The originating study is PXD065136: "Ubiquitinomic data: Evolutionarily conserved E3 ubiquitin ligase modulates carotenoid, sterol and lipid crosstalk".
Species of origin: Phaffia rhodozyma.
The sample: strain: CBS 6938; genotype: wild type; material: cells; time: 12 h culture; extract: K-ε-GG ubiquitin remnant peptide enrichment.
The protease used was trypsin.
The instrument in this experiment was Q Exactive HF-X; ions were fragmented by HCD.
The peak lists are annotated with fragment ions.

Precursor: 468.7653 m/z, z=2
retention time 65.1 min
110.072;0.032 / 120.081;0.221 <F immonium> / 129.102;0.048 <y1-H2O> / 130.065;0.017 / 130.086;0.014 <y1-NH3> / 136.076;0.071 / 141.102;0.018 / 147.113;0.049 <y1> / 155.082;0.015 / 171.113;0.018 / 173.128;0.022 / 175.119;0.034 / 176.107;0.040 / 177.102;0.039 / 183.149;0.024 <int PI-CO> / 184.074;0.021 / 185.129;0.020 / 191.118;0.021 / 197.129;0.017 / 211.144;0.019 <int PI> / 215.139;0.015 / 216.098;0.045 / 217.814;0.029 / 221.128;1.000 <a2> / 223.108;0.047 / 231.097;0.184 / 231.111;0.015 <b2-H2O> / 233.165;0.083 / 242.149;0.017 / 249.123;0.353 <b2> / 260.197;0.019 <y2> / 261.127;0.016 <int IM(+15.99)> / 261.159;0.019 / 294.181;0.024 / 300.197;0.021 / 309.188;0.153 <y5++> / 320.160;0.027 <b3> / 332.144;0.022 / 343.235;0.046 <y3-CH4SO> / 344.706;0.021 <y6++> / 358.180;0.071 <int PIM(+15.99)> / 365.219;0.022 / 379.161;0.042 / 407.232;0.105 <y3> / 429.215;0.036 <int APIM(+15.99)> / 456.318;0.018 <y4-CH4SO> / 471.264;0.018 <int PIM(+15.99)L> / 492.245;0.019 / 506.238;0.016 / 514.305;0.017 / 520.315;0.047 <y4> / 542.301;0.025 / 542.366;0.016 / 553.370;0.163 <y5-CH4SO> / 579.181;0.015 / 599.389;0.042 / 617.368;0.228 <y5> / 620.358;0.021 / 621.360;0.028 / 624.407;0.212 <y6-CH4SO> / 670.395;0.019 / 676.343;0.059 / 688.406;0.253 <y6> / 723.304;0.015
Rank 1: TFAPIM(+15.99)LK
Chance of being right: 99%
Precursor mass error: +1.1 ppm | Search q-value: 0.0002 | Protein: C-1-tetrahydrofolate synthase, cytoplasmic (A0A0F7SN47) | Organism: Phaffia rhodozyma | Observed mass: 935.516 Da